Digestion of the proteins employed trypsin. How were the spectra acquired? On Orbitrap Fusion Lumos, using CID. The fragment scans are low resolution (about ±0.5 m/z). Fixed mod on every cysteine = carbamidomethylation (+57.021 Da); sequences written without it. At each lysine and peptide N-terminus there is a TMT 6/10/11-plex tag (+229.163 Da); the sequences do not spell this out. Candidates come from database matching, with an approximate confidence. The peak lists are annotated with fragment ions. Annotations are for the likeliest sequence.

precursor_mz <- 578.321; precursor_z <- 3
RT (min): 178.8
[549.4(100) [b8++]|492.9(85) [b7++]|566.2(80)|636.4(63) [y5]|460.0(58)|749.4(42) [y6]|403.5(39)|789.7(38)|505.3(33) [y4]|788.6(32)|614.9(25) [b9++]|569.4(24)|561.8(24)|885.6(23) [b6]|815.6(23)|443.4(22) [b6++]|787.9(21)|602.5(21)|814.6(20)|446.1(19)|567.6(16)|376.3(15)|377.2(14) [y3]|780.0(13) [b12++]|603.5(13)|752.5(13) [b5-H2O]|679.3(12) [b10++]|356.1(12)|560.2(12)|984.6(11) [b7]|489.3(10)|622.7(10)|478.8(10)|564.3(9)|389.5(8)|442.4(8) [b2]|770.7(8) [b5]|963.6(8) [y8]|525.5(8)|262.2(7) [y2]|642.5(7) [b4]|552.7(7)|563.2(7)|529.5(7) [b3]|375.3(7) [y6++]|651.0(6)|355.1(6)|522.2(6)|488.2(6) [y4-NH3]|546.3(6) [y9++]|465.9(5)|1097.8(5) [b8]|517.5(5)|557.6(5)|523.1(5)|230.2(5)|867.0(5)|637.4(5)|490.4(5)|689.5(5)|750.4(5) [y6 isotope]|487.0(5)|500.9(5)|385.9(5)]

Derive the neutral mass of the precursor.
The value is 1731.941 Da, the product of (m/z − 1.00728) and 3.

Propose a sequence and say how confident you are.
IVSLQDVLMQDSR
Match confidence: 99%